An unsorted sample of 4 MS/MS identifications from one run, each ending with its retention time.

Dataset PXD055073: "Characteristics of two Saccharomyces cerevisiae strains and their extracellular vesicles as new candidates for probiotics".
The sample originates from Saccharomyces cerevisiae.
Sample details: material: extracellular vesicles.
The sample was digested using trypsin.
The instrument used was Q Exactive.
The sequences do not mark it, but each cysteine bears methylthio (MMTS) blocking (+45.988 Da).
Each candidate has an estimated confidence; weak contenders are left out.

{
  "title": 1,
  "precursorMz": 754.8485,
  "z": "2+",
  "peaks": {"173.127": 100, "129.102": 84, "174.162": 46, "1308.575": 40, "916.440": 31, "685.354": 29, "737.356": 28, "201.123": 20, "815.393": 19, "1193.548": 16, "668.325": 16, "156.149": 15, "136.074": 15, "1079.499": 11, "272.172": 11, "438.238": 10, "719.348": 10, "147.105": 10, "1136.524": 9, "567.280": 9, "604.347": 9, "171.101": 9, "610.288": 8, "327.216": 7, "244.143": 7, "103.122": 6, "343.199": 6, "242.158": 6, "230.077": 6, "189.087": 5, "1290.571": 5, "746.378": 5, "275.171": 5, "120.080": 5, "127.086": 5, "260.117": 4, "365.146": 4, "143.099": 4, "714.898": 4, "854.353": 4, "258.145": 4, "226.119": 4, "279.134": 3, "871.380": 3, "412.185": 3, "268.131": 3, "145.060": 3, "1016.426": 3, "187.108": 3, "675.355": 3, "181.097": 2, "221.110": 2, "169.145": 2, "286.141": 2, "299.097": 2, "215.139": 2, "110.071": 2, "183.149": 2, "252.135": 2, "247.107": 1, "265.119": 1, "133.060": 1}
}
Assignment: SLDGGYTFTEYQK
How sure: 0.99
Alternatives: none found
Ion assignments:
275.171 → y2
438.238 → y3
567.280 → y4
668.325 → y5
815.393 → y6
916.440 → y7
1079.499 → y8
1136.524 → y9
1193.548 → y10
1308.575 → y11
201.123 → b2
129.102 → y1-H2O
258.145 → y2-NH3
1290.571 → y11-H2O
412.185 → b5-H2O
173.127 → a2
230.077 → int DGG
247.107 → int YT-H2O
265.119 → int YT
286.141 → int LDG
120.080 → imm(F)
136.074 → imm(Y)
RT: 32.1 min

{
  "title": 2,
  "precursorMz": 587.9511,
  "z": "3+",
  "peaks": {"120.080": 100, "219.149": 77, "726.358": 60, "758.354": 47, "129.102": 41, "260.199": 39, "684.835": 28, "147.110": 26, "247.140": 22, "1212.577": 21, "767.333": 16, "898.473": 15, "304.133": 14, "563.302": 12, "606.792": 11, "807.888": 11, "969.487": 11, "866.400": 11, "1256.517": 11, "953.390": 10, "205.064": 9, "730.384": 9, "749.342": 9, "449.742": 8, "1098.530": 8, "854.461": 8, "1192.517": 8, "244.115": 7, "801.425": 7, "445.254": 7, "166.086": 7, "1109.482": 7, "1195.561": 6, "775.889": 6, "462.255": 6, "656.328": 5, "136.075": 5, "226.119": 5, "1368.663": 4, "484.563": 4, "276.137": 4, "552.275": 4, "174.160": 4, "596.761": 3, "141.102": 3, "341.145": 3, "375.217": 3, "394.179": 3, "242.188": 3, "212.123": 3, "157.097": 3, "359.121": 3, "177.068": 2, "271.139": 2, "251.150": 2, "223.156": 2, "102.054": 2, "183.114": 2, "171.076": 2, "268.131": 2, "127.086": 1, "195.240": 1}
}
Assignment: FVM[Oxidation]GVNEDKYTSDLK
How sure: 0.99
Alternatives: none found
Ion assignments:
147.110 → y1
260.199 → y2
375.217 → y3
462.255 → y4
563.302 → y5
726.358 → y6
854.461 → y7
969.487 → y8
1098.530 → y9
1212.577 → y10
606.792 → y10 2+
656.328 → y11 2+
1368.663 → y12
684.835 → y12 2+
758.354 → y13 2+
807.888 → y14 2+
247.140 → b2
394.179 → b3
129.102 → y1-H2O
242.188 → y2-H2O
1195.561 → y10-NH3
749.342 → y13-H2O 2+
775.889 → y14-CH4SO 2+
219.149 → a2
157.097 → int GV
177.068 → int M[Oxidation]G-CO
205.064 → int M[Oxidation]G
271.139 → int GVN
304.133 → int VM[Oxidation]G
359.121 → int NED
102.054 → imm(E)
120.080 → imm(F)
136.075 → imm(Y)
RT: 20.6 min

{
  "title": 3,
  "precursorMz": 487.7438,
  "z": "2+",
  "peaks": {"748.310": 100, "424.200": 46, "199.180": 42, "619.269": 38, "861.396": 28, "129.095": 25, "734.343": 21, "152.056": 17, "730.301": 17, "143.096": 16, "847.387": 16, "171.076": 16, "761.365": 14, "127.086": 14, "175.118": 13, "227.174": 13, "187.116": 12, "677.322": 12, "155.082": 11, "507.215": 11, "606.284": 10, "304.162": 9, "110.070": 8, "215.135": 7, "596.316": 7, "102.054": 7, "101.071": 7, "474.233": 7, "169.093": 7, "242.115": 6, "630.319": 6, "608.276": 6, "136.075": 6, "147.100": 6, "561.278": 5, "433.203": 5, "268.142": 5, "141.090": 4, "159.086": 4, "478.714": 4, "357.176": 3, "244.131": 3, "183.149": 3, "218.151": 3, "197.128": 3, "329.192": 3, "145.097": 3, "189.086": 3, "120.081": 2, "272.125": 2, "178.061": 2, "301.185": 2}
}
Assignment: LLEGEEQ[Deamidated]R
How sure: 0.99
Alternatives: none found
Ion assignments:
175.118 → y1
304.162 → y2
433.203 → y3
619.269 → y5
748.310 → y6
861.396 → y7
227.174 → b2
730.301 → y6-H2O
199.180 → a2
102.054 → imm(E)
RT: 7.6 min

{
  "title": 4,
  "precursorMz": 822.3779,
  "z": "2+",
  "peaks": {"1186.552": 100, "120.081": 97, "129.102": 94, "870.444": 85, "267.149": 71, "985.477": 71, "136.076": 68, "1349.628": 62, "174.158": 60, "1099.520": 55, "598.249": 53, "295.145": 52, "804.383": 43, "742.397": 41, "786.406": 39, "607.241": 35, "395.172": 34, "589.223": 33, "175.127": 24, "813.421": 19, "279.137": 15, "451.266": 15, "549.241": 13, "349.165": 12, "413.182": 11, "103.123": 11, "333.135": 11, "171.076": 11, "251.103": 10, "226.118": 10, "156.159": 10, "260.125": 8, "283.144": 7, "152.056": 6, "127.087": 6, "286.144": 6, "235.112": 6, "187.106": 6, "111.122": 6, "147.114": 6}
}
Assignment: FFYSNN[Deamidated]GSQFYIR
How sure: 0.99
Alternatives: none found
Ion assignments:
451.266 → y3
813.421 → y6
870.444 → y7
985.477 → y8
1099.520 → y9
1186.552 → y10
1349.628 → y11
295.145 → b2
267.149 → a2
251.103 → int YS
120.081 → imm(F)
136.076 → imm(Y)
RT: 52.4 min